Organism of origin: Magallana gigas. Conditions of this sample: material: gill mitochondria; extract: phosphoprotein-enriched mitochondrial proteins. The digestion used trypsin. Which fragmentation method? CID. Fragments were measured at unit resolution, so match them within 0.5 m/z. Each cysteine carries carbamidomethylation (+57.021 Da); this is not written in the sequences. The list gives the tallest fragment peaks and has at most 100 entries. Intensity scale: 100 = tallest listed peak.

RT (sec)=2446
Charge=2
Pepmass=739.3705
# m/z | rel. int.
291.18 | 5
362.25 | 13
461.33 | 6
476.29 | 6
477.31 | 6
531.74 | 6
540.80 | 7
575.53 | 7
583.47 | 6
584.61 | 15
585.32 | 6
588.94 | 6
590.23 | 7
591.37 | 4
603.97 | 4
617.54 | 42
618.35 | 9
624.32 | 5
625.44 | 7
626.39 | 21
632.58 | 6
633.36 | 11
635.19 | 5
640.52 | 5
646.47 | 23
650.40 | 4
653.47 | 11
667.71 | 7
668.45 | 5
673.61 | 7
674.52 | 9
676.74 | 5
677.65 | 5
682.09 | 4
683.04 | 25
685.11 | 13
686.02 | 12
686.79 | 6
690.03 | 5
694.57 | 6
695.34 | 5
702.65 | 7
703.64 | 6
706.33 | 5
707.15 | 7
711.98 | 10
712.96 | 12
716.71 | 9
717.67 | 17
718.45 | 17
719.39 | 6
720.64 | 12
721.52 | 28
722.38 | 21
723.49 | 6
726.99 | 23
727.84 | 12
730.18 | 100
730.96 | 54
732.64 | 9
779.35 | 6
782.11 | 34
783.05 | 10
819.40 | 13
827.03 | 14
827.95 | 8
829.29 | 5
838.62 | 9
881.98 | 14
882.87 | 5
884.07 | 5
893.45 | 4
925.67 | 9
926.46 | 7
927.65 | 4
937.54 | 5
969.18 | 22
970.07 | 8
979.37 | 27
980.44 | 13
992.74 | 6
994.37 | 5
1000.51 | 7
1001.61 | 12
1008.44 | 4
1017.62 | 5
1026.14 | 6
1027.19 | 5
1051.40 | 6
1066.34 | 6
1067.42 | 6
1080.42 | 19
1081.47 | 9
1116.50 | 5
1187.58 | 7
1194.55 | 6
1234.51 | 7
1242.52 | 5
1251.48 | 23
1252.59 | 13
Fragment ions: 291.18 -> y3, 362.25 -> y4, 461.33 -> y5, 590.23 -> y6, 626.39 -> y12²⁺, 683.04 -> y13²⁺, 730.18 -> p-H2O²⁺, 819.40 -> y8, 979.37 -> y9, 980.44 -> y9 isotope, 1080.42 -> y10, 1081.47 -> y10 isotope, 1116.50 -> b10, 1187.58 -> b11, 1194.55 -> y11, 1234.51 -> y12-NH3, 1251.48 -> y12, 1252.59 -> y12 isotope
Sequence: ILGNTCTQEVAGSK [almost certain, 99%]
Calculated mass: 1476.7242 Da
Matched intensity: 29%
Backbone bonds with an ion: 10 of 13
Observed mass: 1476.726 Da
Stretches of unproven order: T7-Q8, G12-K14